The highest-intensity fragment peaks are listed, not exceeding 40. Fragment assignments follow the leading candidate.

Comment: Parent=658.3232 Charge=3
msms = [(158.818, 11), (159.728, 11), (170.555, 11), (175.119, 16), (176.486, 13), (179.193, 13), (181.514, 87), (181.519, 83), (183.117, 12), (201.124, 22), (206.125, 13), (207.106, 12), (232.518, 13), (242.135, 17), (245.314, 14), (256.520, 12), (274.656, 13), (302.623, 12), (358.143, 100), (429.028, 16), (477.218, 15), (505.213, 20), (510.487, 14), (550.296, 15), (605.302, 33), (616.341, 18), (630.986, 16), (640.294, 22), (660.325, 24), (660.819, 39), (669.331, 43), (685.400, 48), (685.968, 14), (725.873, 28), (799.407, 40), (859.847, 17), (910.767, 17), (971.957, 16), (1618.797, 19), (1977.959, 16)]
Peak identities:
* 175.119 = y1 +R
* 616.341 = y5
* 605.302 = y10^2
* 669.331 = y11^2 +Q
* 725.873 = y12^2 +L
* 799.407 = y13^2 +F
* 660.325 = y11-H2O^2
* 660.819 = y11-NH3^2
* 358.143 = b3-H2O
* 505.213 = b4-H2O
* 201.124 = a2
Match: EVM[+15.9949]FLQDLNNHDNIVR
Conf.: highly likely, 90%
Runners-up: none
Formula: C84H133N25O28S; Precursor mass error: +0.3 ppm; Bonds covered: 6 of 15; Protein match: Mitogen-activated protein kinase (CHLRE_13g607300v5, A0A2K3D1L5); Residues the ladder does not order: E1-M3, D7-H11, D12-V15

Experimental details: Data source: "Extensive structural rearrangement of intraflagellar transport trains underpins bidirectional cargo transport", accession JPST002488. The sample was prepared from Chlamydomonas reinhardtii. Sample details: strain: CC-4422 (dhc1b-3, mt+); genotype: dhc1b-3 temperature-sensitive dynein-2 heavy chain mutant; material: cilia; treatment: 34 °C for 10 hours, in situ DSSO cross-linking; medium: Tris-acetate-phosphate (TAP); extract: DSSO cross-linked peptides, size exclusion chromatography fraction; fraction: SEC C4. Proteins were subjected to digestion with trypsin. The instrument used was Orbitrap Eclipse.